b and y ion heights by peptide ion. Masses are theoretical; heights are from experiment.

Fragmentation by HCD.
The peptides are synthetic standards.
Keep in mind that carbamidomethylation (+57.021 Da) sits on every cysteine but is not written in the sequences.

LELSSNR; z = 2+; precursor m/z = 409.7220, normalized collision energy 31
175.119 [0.060] y1,
243.134 [0.340] b2,
289.162 [0.020] y2,
376.194 [0.080] y3,
463.226 [0.410] y4,
576.310 [1.000] y5,
705.353 [0.290] y6

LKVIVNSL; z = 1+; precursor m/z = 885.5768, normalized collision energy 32
219.134 [0.070] y2,
242.186 [0.710] b2,
333.177 [0.170] y3,
341.255 [1.000] b3,
432.245 [0.080] y4,
454.339 [0.640] b4,
545.329 [0.110] y5,
553.407 [0.560] b5,
644.398 [0.050] y6,
667.450 [0.180] b6,
754.482 [0.220] b7

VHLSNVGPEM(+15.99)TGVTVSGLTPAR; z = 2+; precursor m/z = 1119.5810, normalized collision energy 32
175.119 [0.110] y1,
237.135 [1.000] b2,
343.209 [0.260] y3,
350.219 [0.680] b3,
437.251 [0.180] b4,
444.257 [0.090] y4,
551.294 [0.340] b5,
614.362 [0.110] y6,
650.362 [0.460] b6,
701.394 [0.210] y7,
707.383 [0.190] b7,
800.462 [0.090] y8,
901.510 [0.170] y9,
1057.600 [0.220] y11,
1070.047 [0.120] y21^2,
1158.648 [0.140] y12,
1531.778 [0.120] y15,
1588.800 [0.510] y16,
1687.868 [0.070] y17,
1888.943 [0.130] y19

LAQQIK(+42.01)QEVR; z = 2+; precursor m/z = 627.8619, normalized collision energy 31
175.119 [0.250] y1,
185.128 [0.180] b2,
274.187 [0.230] y2,
313.187 [0.200] b3,
351.201 [0.040] y5^2,
403.230 [0.250] y3,
441.246 [0.120] b4,
531.289 [0.500] y4,
535.801 [0.050] y8^2,
571.320 [0.050] y9^2,
701.394 [1.000] y5,
814.478 [0.890] y6,
942.537 [0.780] y7,
1070.595 [0.330] y8,
1141.632 [0.120] y9

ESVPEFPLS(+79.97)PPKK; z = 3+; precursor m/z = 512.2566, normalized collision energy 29
147.113 [0.130] y1,
217.082 [0.180] b2,
235.160 [0.050] y4^2,
275.208 [0.030] y2,
316.150 [0.040] b3,
372.261 [0.030] y3,
423.728 [0.510] y7^2,
469.313 [0.550] y4,
497.262 [0.220] y8^2,
542.246 [0.090] b5,
610.310 [1.000] y10^2,
636.312 [0.150] y5,
659.844 [0.050] y11^2,
846.448 [0.680] y7,
993.517 [0.290] y8,
1122.559 [0.040] y9

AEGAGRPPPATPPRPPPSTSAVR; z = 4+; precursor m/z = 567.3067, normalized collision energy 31
175.119 [0.030] y1,
201.087 [0.140] b2,
258.108 [0.030] b3,
320.164 [0.010] b7^2,
329.146 [0.010] b4,
368.690 [0.010] b8^2,
421.239 [0.030] y12^3,
542.268 [0.020] b6,
575.653 [0.030] y17^3,
582.828 [0.030] y11^2,
631.354 [0.160] y12^2,
646.694 [0.040] y19^3,
670.373 [0.050] y20^3,
678.363 [0.010] b14^2,
681.878 [0.050] y13^2,
689.380 [1.000] y21^3,
717.389 [0.040] y7,
732.394 [0.080] y22^3,
765.923 [0.050] y15^2,
814.442 [0.020] y8,
862.976 [0.070] y17^2,
904.464 [0.010] b10,
911.495 [0.050] y9

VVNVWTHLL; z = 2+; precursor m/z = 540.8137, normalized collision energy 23
132.102 [0.010] y1,
199.144 [0.460] b2,
245.186 [0.020] y2,
313.187 [0.280] b3,
382.245 [0.070] y3,
412.255 [0.140] b4,
418.724 [0.010] b7^2,
441.745 [0.090] y7^2,
475.266 [0.030] b8^2,
483.293 [0.130] y4,
491.279 [0.050] y8^2,
598.335 [0.030] b5,
669.372 [0.460] y5,
768.440 [0.180] y6,
836.441 [0.040] b7,
882.483 [1.000] y7,
949.525 [0.020] b8,
981.552 [0.080] y8

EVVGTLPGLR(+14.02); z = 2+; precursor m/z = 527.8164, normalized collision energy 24
189.135 [0.020] y1,
229.118 [0.520] b2,
328.187 [0.120] b3,
359.240 [0.030] y3,
385.208 [0.030] b4,
413.761 [0.200] y8^2,
456.293 [1.000] y4,
486.256 [0.030] b5,
569.377 [0.310] y5,
599.340 [0.040] b6,
670.425 [0.200] y6,
727.446 [0.900] y7,
826.515 [0.680] y8

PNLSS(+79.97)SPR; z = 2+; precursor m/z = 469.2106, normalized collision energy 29
175.119 [0.110] y1,
212.103 [1.000] b2,
272.172 [0.720] y2,
325.187 [0.120] b3,
412.219 [0.080] b4,
526.202 [0.060] y4,
613.234 [0.240] y5,
726.318 [0.240] y6,
840.361 [0.250] y7

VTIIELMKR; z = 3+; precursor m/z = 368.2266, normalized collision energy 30
175.119 [0.210] y1,
201.123 [0.110] b2,
274.173 [0.060] y4^2,
303.214 [0.060] y2,
338.694 [0.060] y5^2,
395.236 [0.330] y6^2,
434.254 [0.210] y3,
451.778 [0.090] y7^2,
502.302 [0.080] y8^2,
547.338 [0.480] y4,
676.381 [1.000] y5,
789.465 [0.950] y6,
902.549 [0.020] y7

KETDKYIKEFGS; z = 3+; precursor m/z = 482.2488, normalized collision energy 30
106.050 [1.000] y1,
163.071 [0.345] y2,
258.145 [0.091] b2,
284.142 [0.127] y5^2,
310.140 [0.109] y3,
340.684 [0.073] y6^2,
359.193 [0.073] b3,
383.193 [0.146] b6^2,
422.216 [0.091] y7^2,
439.182 [0.073] y4,
439.735 [0.091] b7^2,
474.219 [0.400] b4,
486.263 [0.164] y8^2,
503.782 [0.055] b8^2,
567.277 [0.800] y5,
594.301 [0.200] y10^2,
602.314 [0.437] b5,
641.838 [0.182] b10^2,
658.822 [0.364] y11^2,
670.348 [0.236] b11^2,
680.361 [0.673] y6,
765.378 [0.055] b6,
843.425 [0.182] y7,
878.462 [0.091] b7

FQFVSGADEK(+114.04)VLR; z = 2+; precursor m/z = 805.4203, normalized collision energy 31
175.119 [0.070] y1,
276.134 [0.800] b2,
288.203 [0.040] y2,
387.271 [0.030] y3,
423.203 [0.350] b3,
522.271 [0.040] b4,
544.788 [0.060] y9^2,
594.323 [0.030] y10^2,
609.303 [0.010] b5,
629.409 [0.050] y4,
667.857 [0.050] y11^2,
731.886 [0.010] y12^2,
758.452 [0.120] y5,
873.479 [0.120] y6,
944.516 [0.100] y7,
1001.537 [0.340] y8,
1088.569 [1.000] y9,
1187.638 [0.360] y10,
1334.706 [0.430] y11

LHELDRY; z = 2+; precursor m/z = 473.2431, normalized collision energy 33
182.081 [0.130] y1,
251.150 [0.150] b2,
338.182 [0.360] y2,
348.172 [0.290] y5^2,
380.193 [0.020] b3,
382.706 [0.390] b6^2,
416.701 [1.000] y6^2,
608.304 [0.040] b5,
832.395 [0.590] y6

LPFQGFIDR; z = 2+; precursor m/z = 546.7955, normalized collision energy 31
175.119 [0.160] y1,
211.144 [0.170] b2,
290.146 [0.030] y2,
358.213 [0.040] b3,
368.193 [0.020] y6^2,
403.230 [0.050] y3,
441.727 [0.050] y7^2,
486.271 [0.040] b4,
490.253 [1.000] y8^2,
550.298 [0.070] y4,
607.320 [0.570] y5,
690.361 [0.020] b6,
735.378 [0.540] y6,
882.447 [0.710] y7,
918.472 [0.020] b8,
979.500 [0.210] y8